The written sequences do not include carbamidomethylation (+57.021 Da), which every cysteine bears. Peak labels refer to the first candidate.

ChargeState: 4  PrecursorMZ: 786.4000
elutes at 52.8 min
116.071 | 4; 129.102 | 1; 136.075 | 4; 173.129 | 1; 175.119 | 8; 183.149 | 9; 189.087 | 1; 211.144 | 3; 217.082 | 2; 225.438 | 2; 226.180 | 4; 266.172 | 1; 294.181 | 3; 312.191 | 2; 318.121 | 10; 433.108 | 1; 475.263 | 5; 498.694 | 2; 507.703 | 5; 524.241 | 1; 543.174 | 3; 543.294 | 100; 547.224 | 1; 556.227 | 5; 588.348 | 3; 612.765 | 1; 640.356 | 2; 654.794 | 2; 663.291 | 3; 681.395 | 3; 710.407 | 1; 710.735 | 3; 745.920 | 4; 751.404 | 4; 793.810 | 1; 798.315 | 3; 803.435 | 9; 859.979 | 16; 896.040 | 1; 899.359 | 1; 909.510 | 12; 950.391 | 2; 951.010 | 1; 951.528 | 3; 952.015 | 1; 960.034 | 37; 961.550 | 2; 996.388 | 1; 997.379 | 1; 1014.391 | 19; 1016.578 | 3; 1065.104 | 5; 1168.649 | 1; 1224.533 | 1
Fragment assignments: [(175.119, "y1 +R"), (475.263, "y4 +GKD"), (588.348, "y5 +I"), (751.404, "y6 +Y"), (681.395, "y11 2+"), (745.920, "y12 2+ +E"), (803.435, "y13 2+ +D"), (859.979, "y14 2+ +I"), (909.510, "y15 2+ +V"), (960.034, "y16 2+ +T"), (640.356, "y16 3+"), (1016.578, "y17 2+ +I"), (1065.104, "y18 2+ +P"), (710.407, "y18 3+"), (217.082, "b2 +TD"), (524.241, "b5 +GLH"), (899.359, "b9"), (1014.391, "b10 +D"), (507.703, "b10 2+"), (556.227, "b11 2+ +P"), (1224.533, "b12 +I"), (612.765, "b12 2+"), (663.291, "b13 2+ +T"), (951.528, "y16-NH3 2+"), (950.391, "b10-CH4SO"), (996.388, "b10-H2O"), (997.379, "b10-NH3"), (498.694, "b10-H2O 2+"), (547.224, "b11-H2O 2+"), (189.087, "a2"), (183.149, "int. PI-CO"), (211.144, "int. PI"), (294.181, "int. PIT-H2O"), (312.191, "int. PIT"), (136.075, "Imm-Y"), (710.735, "y18 3+ isotope")]
Matches:
#1 TDGLHNM[Oxidation]GGDPITVIDEIRDLLYIGKDR: near certain, 99%
Precursor mass error: -1.8 ppm
Backbone bonds with an ion: 15 of 27
Protein match: Complement factor B (CFB, P00751)
Location: 388-415
Species: Homo sapiens

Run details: The sample under study is from Homo sapiens. The peptide ions were fragmented by HCD.